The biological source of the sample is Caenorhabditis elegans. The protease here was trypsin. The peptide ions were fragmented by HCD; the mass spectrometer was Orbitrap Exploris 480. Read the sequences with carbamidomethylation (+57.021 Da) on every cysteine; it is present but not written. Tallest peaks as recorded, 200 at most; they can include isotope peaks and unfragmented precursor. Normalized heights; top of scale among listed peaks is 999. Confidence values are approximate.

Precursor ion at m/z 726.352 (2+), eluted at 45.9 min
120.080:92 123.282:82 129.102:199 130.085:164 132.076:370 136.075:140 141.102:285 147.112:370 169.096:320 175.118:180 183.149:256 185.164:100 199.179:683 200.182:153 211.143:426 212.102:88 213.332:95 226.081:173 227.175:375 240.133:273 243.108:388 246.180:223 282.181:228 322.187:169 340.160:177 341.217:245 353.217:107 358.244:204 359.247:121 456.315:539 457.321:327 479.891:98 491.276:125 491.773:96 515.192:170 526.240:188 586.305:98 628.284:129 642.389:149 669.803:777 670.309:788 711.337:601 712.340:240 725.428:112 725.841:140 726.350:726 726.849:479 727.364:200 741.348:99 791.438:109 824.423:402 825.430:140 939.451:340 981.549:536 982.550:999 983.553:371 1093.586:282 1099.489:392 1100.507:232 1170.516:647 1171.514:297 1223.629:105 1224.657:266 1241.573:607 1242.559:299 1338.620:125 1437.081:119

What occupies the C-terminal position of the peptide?
Arginine (R)

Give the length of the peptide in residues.
It has 12 residues.

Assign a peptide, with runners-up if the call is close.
{"LPAACDLPYEFR": 0.99}

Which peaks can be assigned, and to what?
- y1, 175.118
- y2, 322.187
- y5, 711.337
- y6, 824.423
- y7, 939.451
- y8, 1099.489
- y9, 1170.516
- y10, 1241.573
- y11, 1338.620
- y11 2+, 669.803
- b2, 211.143
- b3, 282.181
- b4, 353.217
- b6, 628.284
- b7, 741.348
- a2, 183.149
- parent 2+, 726.350
- internal PAA, 240.133
- internal PAACD, 515.192
- imm F, 120.080
- imm Y, 136.075
- y11 2+ M+1, 670.309
- y5 M+1, 712.340
- parent 2+ M+1, 726.849
- y6 M+1, 825.430
- y9 M+1, 1171.514

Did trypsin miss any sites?
No.

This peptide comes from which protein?
UDENN domain-containing protein (CELE_F53H1.3, O45074), residues 186 to 197.

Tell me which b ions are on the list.
b2, b3, b4, b6 and b7.